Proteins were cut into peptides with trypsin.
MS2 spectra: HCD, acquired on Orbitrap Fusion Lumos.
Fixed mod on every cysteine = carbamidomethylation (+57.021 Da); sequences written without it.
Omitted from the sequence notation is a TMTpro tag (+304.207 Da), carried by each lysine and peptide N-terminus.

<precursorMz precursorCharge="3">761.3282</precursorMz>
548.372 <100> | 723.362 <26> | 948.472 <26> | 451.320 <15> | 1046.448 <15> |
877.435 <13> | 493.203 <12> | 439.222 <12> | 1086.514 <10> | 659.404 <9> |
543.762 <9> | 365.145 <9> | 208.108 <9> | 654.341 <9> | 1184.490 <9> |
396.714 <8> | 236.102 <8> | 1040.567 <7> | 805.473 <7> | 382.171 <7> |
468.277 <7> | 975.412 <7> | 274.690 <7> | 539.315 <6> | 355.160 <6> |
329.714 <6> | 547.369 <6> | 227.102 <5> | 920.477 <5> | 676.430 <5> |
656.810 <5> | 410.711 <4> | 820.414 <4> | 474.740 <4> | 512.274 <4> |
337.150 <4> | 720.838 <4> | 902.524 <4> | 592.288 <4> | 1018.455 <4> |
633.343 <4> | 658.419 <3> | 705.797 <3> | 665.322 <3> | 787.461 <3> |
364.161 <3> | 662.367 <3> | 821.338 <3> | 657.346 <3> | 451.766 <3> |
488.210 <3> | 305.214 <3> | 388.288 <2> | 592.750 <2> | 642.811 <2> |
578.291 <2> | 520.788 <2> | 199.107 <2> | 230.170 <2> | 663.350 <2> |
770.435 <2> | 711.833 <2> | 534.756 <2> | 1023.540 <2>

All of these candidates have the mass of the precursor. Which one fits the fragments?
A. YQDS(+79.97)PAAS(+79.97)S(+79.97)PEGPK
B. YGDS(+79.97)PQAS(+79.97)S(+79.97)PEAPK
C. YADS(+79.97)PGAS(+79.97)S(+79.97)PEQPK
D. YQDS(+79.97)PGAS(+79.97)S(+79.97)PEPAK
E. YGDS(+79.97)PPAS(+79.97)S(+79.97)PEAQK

The answer is C. How many b and y ions match? 6 for A, 4 for B, 13 for C, 3 for D and 2 for E.

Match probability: 99%
Peaks accounted for: {"451.320": "y1", "548.372": "y2", "274.690": "y2++", "676.430": "y3", "805.473": "y4", "902.524": "y5", "451.766": "y5++", "468.277": "b1", "539.315": "b2", "654.341": "b3", "821.338": "b4", "975.412": "b6", "1046.448": "b7", "658.419": "y3-H2O", "659.404": "y3-NH3", "787.461": "y4-H2O", "723.362": "b4-H3PO4", "820.414": "b5-H3PO4", "877.435": "b6-H3PO4", "948.472": "b7-H3PO4", "1018.455": "a7", "199.107": "int(PE-CO)", "227.102": "int(PE)", "337.150": "int(PEQ-H2O)", "355.160": "int(PEQ)", "305.214": "whole tag"}